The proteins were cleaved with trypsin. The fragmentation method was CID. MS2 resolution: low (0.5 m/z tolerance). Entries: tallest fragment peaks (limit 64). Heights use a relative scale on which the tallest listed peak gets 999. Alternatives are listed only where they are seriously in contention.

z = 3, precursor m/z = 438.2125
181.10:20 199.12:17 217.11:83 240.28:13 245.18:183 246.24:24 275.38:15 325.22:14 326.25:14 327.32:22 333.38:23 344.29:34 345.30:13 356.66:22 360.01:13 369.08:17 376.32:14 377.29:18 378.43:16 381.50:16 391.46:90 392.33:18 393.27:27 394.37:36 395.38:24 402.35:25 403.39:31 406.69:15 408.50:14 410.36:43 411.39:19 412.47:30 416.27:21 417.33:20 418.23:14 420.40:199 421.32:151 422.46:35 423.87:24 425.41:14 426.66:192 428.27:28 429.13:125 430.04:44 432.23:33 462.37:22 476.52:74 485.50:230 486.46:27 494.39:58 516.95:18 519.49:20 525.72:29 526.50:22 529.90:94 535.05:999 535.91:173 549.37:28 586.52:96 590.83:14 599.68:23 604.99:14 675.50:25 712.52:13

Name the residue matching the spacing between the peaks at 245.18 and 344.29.
Difference 99.11, in line with valine (V) (residue mass 99.07).

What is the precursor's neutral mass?
It is 1311.616 Da, since (m/z − 1.00728) × 3 gives that value.

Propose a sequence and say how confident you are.
DEVEKYSESVK, probability 99%

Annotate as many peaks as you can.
{"217.11": "a2", "245.18": "b2", "333.38": "y3", "344.29": "b3", "426.66": "b7++", "462.37": "y4", "485.50": "y8++", "535.05": "y9++", "549.37": "y5"}

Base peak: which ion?
m/z 535.05 is identified as y9++, representing the last 9 residues (VEKYSESVK), charge 2+.

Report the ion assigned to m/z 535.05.
m/z 535.05 is due to y9++, that is, the last 9 residues (VEKYSESVK), charge 2+.

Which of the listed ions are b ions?
b2, b3 and b7.